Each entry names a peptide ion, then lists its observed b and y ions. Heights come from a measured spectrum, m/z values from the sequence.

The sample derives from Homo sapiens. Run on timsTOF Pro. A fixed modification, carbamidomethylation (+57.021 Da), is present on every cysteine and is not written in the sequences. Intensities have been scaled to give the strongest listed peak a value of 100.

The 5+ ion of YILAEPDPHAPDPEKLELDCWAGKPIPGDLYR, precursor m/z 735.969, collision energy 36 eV
	277.155:72 = b2+
	360.687:73 = y6++
	390.239:84 = b3+
	451.266:88 = y3+
	529.803:89 = y9++
	623.315:40 = y5+
	686.872:25 = y12++
	720.367:48 = y6+
	824.401:52 = y14++
	833.452:25 = y7+
	880.943:11 = y15++
	930.504:40 = y8+
	945.464:100 = y16++
	1002.006:12 = y17++
	1058.599:44 = y9+
	1107.547:43 = b10+
	1115.621:33 = y10+
	1186.658:56 = y11+
	1245.586:53 = b21++

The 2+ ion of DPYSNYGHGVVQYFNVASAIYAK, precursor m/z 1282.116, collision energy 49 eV
	381.213:73 = y3+
	565.334:100 = y5+
	652.366:58 = y6+
	723.404:79 = y7+
	740.289:53 = b6+
	822.472:48 = y8+
	1090.459:91 = b10+

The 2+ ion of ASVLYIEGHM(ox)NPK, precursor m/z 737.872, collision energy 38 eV
	258.145:55 = b3+
	358.208:75 = y3+
	371.229:100 = b4+
	505.244:63 = y4+
	534.292:50 = b5+
	642.303:52 = y5+
	647.376:45 = b6+
	699.324:79 = y6+
	776.419:26 = b7+
	828.367:97 = y7+
	941.451:43 = y8+
	970.499:63 = b9+
	1104.514:37 = y9+
	1217.598:63 = y10+

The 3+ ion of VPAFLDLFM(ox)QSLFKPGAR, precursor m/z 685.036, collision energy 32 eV
	400.230:87 = y4+
	415.234:41 = b4+
	438.259:31 = y8++
	528.318:32 = b5+
	528.325:71 = y5+
	575.805:41 = y10++
	643.345:45 = b6+
	649.340:18 = y11++
	675.394:100 = y6+
	705.882:41 = y12++
	756.429:27 = b7+
	763.395:54 = y13++
	788.478:58 = y7+
	819.937:53 = y14++
	875.510:39 = y8+
	893.471:56 = y15++
	903.497:31 = b8+
	928.990:40 = y16++
	977.516:28 = y17++
	1003.568:44 = y9+
	1050.533:16 = b9+
	1150.604:14 = y10+
	1297.672:25 = y11+

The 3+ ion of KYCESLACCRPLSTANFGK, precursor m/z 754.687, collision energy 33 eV
	351.203:82 = y3+
	465.246:39 = y4+
	536.283:64 = y5+
	581.239:57 = b4+
	637.330:87 = y6+
	664.781:100 = b10++
	705.834:64 = y12++
	724.362:62 = y7+
	741.353:77 = y13++
	797.895:30 = y14++
	813.365:74 = b13++
	841.411:100 = y15++
	852.392:83 = b7+
	905.932:91 = y16++
	934.499:99 = y9+
	956.429:45 = b16++
	985.948:79 = y17++
	1029.963:83 = b17++
	1058.474:73 = b18++
	1067.479:96 = y18++
	1090.600:27 = y10+

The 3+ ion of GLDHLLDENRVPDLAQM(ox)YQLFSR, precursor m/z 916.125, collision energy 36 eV
	423.199:71 = b4+
	536.283:34 = b5+
	544.763:39 = y8++
	582.294:100 = b10++
	631.828:54 = b11++
	649.367:57 = b6+
	650.362:74 = y5+
	694.337:57 = y11++
	737.868:70 = b13++
	742.864:63 = y12++
	764.394:11 = b7+
	794.410:9 = b14++
	813.425:79 = y6+
	829.928:54 = b15++
	893.436:62 = b8+
	893.958:59 = b16++
	927.470:21 = y15++
	991.991:64 = y16++
	1049.007:57 = b18++
	1049.505:57 = y17++
	1106.047:18 = y18++
	1162.589:33 = y19++
	1163.580:9 = b10+
	1169.578:30 = b20++
	1243.113:44 = b21++

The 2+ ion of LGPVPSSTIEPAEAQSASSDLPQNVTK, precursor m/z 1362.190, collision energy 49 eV
	268.166:97 = b3+
	367.234:42 = b4+
	461.272:67 = y4+
	686.383:100 = y6+
	739.398:48 = b8+
	799.467:36 = y7+
	852.483:94 = b9+
	981.525:59 = b10+
	1246.627:64 = y12+
	1278.658:38 = b13+
	1349.695:54 = b14+
	1374.686:62 = y13+
	1564.785:16 = b16+

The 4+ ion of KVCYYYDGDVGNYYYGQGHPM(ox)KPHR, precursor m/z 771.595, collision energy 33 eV
	228.171:76 = b2+
	388.201:52 = b3+
	409.231:76 = y3+
	551.265:46 = b4+
	552.280:51 = y9++
	580.791:100 = y10++
	582.737:76 = b9++
	662.322:63 = y11++
	714.328:45 = b5+
	743.854:34 = y12++
	781.414:12 = y6+
	825.386:58 = y13++
	877.391:48 = b6+
	882.407:28 = y14++
	910.918:44 = y15++
	960.452:47 = y16++
	975.494:30 = y8+
	1164.467:54 = b9+
	1434.599:45 = b12+

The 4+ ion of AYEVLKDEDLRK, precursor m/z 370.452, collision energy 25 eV
	266.166:46 = y4++
	303.214:53 = y2+
	388.201:68 = y6++
	416.298:100 = y3+
	452.248:32 = y7++
	508.790:71 = y8++
	531.325:65 = y4+
	558.325:76 = y9++
	622.846:67 = y10++
	660.367:58 = y5+
	775.394:50 = y6+
	903.489:12 = y7+
	1016.573:23 = y8+

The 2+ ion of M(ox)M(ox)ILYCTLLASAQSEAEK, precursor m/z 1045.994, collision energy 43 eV
	295.078:76 = b2+
	347.193:49 = y3+
	408.162:25 = b3+
	476.235:54 = y4+
	521.246:100 = b4+
	563.267:41 = y5+
	684.310:44 = b5+
	691.326:27 = y6+
	762.363:72 = y7+
	844.340:26 = b6+
	849.395:39 = y8+
	920.432:47 = y9+
	1033.516:74 = y10+
	1058.472:32 = b8+
	1171.556:83 = b9+
	1247.648:85 = y12+
	1407.678:24 = y13+

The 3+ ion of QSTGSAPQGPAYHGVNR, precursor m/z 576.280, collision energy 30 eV
	291.659:41 = y5++
	317.146:26 = b3+
	373.191:34 = y6++
	408.709:35 = y7++
	445.252:49 = y4+
	457.236:36 = y8++
	485.746:41 = y9++
	532.236:19 = b6+
	549.776:47 = y10++
	582.311:54 = y5+
	598.302:100 = y11++
	629.289:19 = b7+
	633.821:41 = y12++
	670.305:31 = b14++
	677.337:28 = y13++
	705.847:25 = y14++
	745.374:34 = y6+
	756.371:13 = y15++
	799.887:32 = y16++
	814.369:10 = b9+
	816.411:38 = y7+
	913.464:25 = y8+
	970.485:25 = y9+
	982.459:23 = b11+
	1098.544:16 = y10+
	1145.522:11 = b12+
	1195.597:14 = y11+

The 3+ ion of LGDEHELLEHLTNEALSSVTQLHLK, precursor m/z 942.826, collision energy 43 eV
	397.256:56 = y3+
	415.182:100 = b4+
	552.241:49 = b5+
	587.280:96 = b10++
	638.398:18 = y5+
	643.822:84 = b11++
	681.284:30 = b6+
	739.446:11 = y6+
	794.368:29 = b7+
	815.889:92 = b14++
	838.515:78 = y7+
	851.408:12 = b15++
	895.992:64 = y16++
	907.452:87 = b8+
	907.950:57 = b16++
	925.547:24 = y8+
	1012.579:85 = y9+
	1036.495:29 = b9+
	1125.663:13 = y10+
	1196.700:46 = y11+
	1284.141:58 = b23++
	1286.638:27 = b11+